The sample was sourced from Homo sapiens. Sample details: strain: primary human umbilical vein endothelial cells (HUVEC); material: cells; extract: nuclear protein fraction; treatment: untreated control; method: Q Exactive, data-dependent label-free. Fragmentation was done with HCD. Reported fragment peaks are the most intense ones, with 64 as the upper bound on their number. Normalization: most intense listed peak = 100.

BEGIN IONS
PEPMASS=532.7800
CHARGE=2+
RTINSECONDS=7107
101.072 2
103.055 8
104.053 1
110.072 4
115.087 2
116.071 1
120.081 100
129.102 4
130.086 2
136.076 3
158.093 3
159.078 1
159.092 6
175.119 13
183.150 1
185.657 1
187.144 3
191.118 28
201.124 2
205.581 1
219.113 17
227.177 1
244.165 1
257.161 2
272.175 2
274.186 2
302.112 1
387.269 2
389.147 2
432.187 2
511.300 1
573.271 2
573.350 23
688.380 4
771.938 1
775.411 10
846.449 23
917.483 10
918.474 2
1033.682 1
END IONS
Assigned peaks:
175.119 y1
274.186 y2
387.269 y3
573.350 y4
688.380 y5
775.411 y6
846.449 y7
917.483 y8
219.113 b2
158.093 y1-NH3
257.161 y2-NH3
191.118 a2
159.078 AS internal
302.112 DW internal
389.147 SDW internal
120.081 immonium F
159.092 immonium W
Top candidate: FAASDWLVR (99%)
Formula: C50H73N13O13
Error: +0.3 ppm
Intensity explained: 83%
Taxon: Homo sapiens
Measured neutral mass: 1063.545 Da
Order not shown by the fragments: none